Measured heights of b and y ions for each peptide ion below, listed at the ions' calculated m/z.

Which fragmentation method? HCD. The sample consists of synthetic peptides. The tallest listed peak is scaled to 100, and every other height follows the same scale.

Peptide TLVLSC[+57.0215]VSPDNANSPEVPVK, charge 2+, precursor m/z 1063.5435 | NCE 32
147.1128 / 16 <y_1>
215.1390 / 77 <b_2>
246.1812 / 5 <y_2>
314.2074 / 74 <b_3>
343.2340 / 100 <y_3>
427.2915 / 17 <b_4>
442.3024 / 14 <y_4>
514.3235 / 6 <b_5>
633.8199 / 4 <y_12^2+>
668.3978 / 53 <y_6>
674.3542 / 7 <b_6>
677.3359 / 4 <y_13^2+>
755.4298 / 23 <y_7>
773.4226 / 3 <b_7>
860.4546 / 2 <b_8>
869.4727 / 13 <y_8>
940.5098 / 11 <y_9>
1054.5527 / 19 <y_10>
1169.5797 / 9 <y_11>
1257.6144 / 2 <b_12>
1266.6324 / 93 <y_12>
1353.6644 / 87 <y_13>
1452.7329 / 24 <y_14>
1612.7635 / 14 <y_15>
1699.7955 / 20 <y_16>
1812.8796 / 3 <y_17>

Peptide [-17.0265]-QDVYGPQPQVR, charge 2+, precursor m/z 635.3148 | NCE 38
175.1190 / 39 <y_1>
274.1874 / 9 <y_2>
326.1347 / 8 <b_3>
362.7086 / 6 <y_6^2+>
489.1980 / 3 <b_4>
499.2987 / 100 <y_4>
546.2195 / 5 <b_5>
627.3573 / 8 <y_5>
724.4100 / 40 <y_6>
781.4315 / 56 <y_7>
944.4948 / 9 <y_8>

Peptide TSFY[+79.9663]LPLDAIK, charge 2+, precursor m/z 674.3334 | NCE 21
147.1128 / 4 <y_1>
189.0870 / 10 <b_2>
260.1969 / 3 <y_2>
331.2340 / 3 <y_3>
336.1554 / 3 <b_3>
446.2609 / 3 <y_4>
559.3450 / 1 <y_5>
579.1851 / 16 <b_4>
580.2936 / 100 <y_9^2+>
623.8096 / 17 <y_10^2+>
656.3978 / 34 <y_6>
692.2691 / 16 <b_5>
769.4818 / 16 <y_7>
902.4059 / 1 <b_7>
1012.5115 / 20 <y_8>
1017.4329 / 2 <b_8>
1088.4700 / 2 <b_9>
1159.5798 / 14 <y_9>
1201.5541 / 2 <b_10>

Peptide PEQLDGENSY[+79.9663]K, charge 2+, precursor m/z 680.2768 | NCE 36
147.1128 / 13 <y_1>
227.1026 / 100 <b_2>
355.1612 / 99 <b_3>
390.1425 / 53 <y_2>
468.2453 / 8 <b_4>
477.1745 / 55 <y_3>
583.2722 / 13 <b_5>
591.2174 / 50 <y_4>
640.2937 / 5 <b_6>
720.2600 / 7 <y_5>
769.3363 / 3 <b_7>
777.2815 / 85 <y_6>
883.3792 / 3 <b_8>
892.3084 / 71 <y_7>
1005.3925 / 47 <y_8>
1133.4510 / 4 <y_9>
1262.4937 / 11 <y_10>

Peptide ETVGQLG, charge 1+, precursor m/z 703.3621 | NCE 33
189.1234 / 77 <y_2>
231.0975 / 98 <b_2>
317.1819 / 22 <y_3>
330.1660 / 60 <b_3>
374.2034 / 20 <y_4>
387.1874 / 52 <b_4>
473.2718 / 27 <y_5>
515.2460 / 100 <b_5>
628.3301 / 38 <b_6>

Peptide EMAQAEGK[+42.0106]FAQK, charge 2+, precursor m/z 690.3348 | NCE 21
147.1128 / 18 <y_1>
261.0904 / 22 <b_2>
275.1714 / 15 <y_2>
332.1275 / 15 <b_3>
346.2085 / 25 <y_3>
460.1860 / 18 <b_4>
460.7455 / 2 <y_8^2+>
493.2769 / 36 <y_4>
524.7747 / 24 <y_9^2+>
531.2231 / 20 <b_5>
560.2933 / 54 <y_10^2+>
625.8135 / 5 <y_11^2+>
660.2657 / 15 <b_6>
663.3824 / 10 <y_5>
717.2872 / 2 <b_7>
720.4039 / 85 <y_6>
849.4465 / 78 <y_7>
887.3928 / 9 <b_8>
920.4836 / 100 <y_8>
1034.4612 / 6 <b_9>
1048.5422 / 26 <y_9>
1105.4983 / 6 <b_10>
1119.5793 / 27 <y_10>
1233.5569 / 7 <b_11>

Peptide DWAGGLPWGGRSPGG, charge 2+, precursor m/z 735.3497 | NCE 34
230.1135 / 6 <y_3>
302.1135 / 19 <b_2>
317.1456 / 2 <y_4>
373.1506 / 4 <b_3>
430.1721 / 2 <b_4>
435.7145 / 12 <y_9^2+>
487.1936 / 11 <b_5>
530.2681 / 4 <y_6>
587.2896 / 18 <y_7>
600.2776 / 5 <b_6>
773.3689 / 9 <y_8>
870.4217 / 100 <y_9>
983.5057 / 3 <y_10>
1040.5272 / 5 <y_11>
1097.5487 / 15 <y_12>
1168.5858 / 8 <y_13>

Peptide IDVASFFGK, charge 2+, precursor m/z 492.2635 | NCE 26
147.1128 / 1 <y_1>
204.1343 / 8 <y_2>
229.1183 / 76 <b_2>
328.1867 / 15 <b_3>
351.2027 / 14 <y_3>
378.2080 / 6 <y_7^2+>
399.2238 / 2 <b_4>
498.2711 / 9 <y_4>
585.3031 / 41 <y_5>
656.3402 / 79 <y_6>
755.4086 / 100 <y_7>
870.4356 / 87 <y_8>

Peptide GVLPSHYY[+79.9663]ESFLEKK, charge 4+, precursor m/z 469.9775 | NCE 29
147.1128 / 15 <y_1>
157.0972 / 24 <b_2>
259.1708 / 2 <y_4^2+>
270.1812 / 6 <b_3>
275.2078 / 23 <y_2>
332.7050 / 6 <y_5^2+>
376.2211 / 10 <y_6^2+>
404.2504 / 14 <y_3>
454.2660 / 100 <b_5>
475.2146 / 4 <y_10^3+>
504.2253 / 4 <y_11^3+>
517.3344 / 26 <y_4>
536.5762 / 69 <y_12^3+>
562.2572 / 5 <y_8^2+>
574.2709 / 14 <y_13^3+>
643.7889 / 9 <y_9^2+>
664.4028 / 13 <y_5>
712.3183 / 21 <y_10^2+>
751.4349 / 13 <y_6>
755.8344 / 28 <y_11^2+>
804.3607 / 57 <y_12^2+>
880.4775 / 5 <y_7>
1123.5071 / 6 <y_8>
1286.5704 / 5 <y_9>

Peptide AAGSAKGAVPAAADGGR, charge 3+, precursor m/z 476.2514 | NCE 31
143.0815 / 21 <b_2>
175.1190 / 7 <y_1>
200.1030 / 3 <b_3>
202.5981 / 1 <y_4^2+>
232.1404 / 2 <y_2>
238.1166 / 3 <y_5^2+>
287.1350 / 5 <b_4>
289.1619 / 65 <y_3>
307.6665 / 2 <b_8^2+>
357.2007 / 2 <b_9^2+>
357.6801 / 79 <y_8^2+>
404.1888 / 88 <y_4>
405.7271 / 20 <b_10^2+>
441.2456 / 9 <b_11^2+>
442.7329 / 1 <y_10^2+>
475.2259 / 81 <y_5>
476.7642 / 6 <b_12^2+>
486.2671 / 6 <b_6>
512.2827 / 1 <b_13^2+>
535.2911 / 3 <y_12^2+>
543.2885 / 9 <b_7>
546.2631 / 94 <y_6>
614.3256 / 51 <b_8>
617.3002 / 69 <y_7>
642.8364 / 17 <y_15^2+>
678.3549 / 5 <y_16^2+>
713.3940 / 100 <b_9>
714.3529 / 62 <y_8>
810.4468 / 3 <b_10>
813.4213 / 3 <y_9>
881.4839 / 18 <b_11>
884.4584 / 2 <y_10>
941.4799 / 8 <y_11>
952.5211 / 4 <b_12>

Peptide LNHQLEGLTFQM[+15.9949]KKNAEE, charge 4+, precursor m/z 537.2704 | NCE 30
148.0604 / 15 <y_1>
240.1292 / 2 <y_6^3+>
247.1295 / 4 <b_4^2+>
303.6715 / 6 <b_5^2+>
365.1932 / 11 <b_3>
368.1928 / 11 <b_6^2+>
396.7036 / 6 <b_7^2+>
414.5325 / 3 <y_10^3+>
493.2518 / 35 <b_4>
497.2371 / 5 <y_8^2+>
503.7694 / 3 <b_9^2+>
570.7713 / 21 <y_9^2+>
606.3358 / 28 <b_5>
621.2952 / 67 <y_10^2+>
640.3157 / 7 <y_16^3+>
641.3329 / 5 <b_11^2+>
677.8372 / 13 <y_11^2+>
678.3301 / 29 <y_17^3+>
706.3480 / 100 <y_12^2+>
718.3730 / 12 <y_6>
735.3784 / 8 <b_6>
770.8692 / 27 <y_13^2+>
792.3999 / 14 <b_7>
827.4113 / 4 <y_14^2+>
865.4084 / 5 <y_7>
891.4406 / 5 <y_15^2+>